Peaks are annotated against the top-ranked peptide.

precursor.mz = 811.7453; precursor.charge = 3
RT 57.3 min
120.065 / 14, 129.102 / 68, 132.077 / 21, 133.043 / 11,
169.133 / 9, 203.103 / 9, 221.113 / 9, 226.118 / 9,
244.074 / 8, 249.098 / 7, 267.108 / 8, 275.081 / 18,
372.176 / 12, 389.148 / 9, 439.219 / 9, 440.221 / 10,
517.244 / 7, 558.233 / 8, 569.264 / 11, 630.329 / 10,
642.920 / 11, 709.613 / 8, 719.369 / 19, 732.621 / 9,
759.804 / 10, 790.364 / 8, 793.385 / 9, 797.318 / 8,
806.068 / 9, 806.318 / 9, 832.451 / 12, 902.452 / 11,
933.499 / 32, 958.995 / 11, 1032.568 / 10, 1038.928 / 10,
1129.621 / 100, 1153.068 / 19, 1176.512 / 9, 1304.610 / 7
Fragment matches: 719.37 -> y6, 832.45 -> y7 +L, 933.50 -> y8 +T, 1032.57 -> y9 +V, 1129.62 -> y10 +P, 902.45 -> y16²⁺, 959.00 -> y17²⁺ +L, 1153.07 -> y20²⁺ +C[+57.0215]EV, 517.24 -> b4, 630.33 -> b5 +L, 790.36 -> b6 +C[+57.0215], 1176.51 -> b10, 1304.61 -> b11 +K, 806.07 -> precursor-NH3³⁺, 389.15 -> int. C[+57.0215]EV, 133.04 -> C(cam) immonium
Proposed peptide: KC[+57.0215]EVLC[+57.0215]GQSNKPVTLTVEQSR, near certain, 99%
Modifications: carbamidomethylation on C2 and carbamidomethylation on C6
Theoretical neutral mass: 2432.2152 Da
Error: -0.5 ppm
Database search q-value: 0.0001
Protein match: Transmembrane 9 superfamily member 4 (TM9SF4, A5D7E2)
Position in protein: 99-119

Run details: This one is from Bos taurus. Recorded for this sample: material: rod outer segment membranes. Cleavage enzyme: trypsin. Instrument and fragmentation method: Orbitrap Exploris 480, HCD.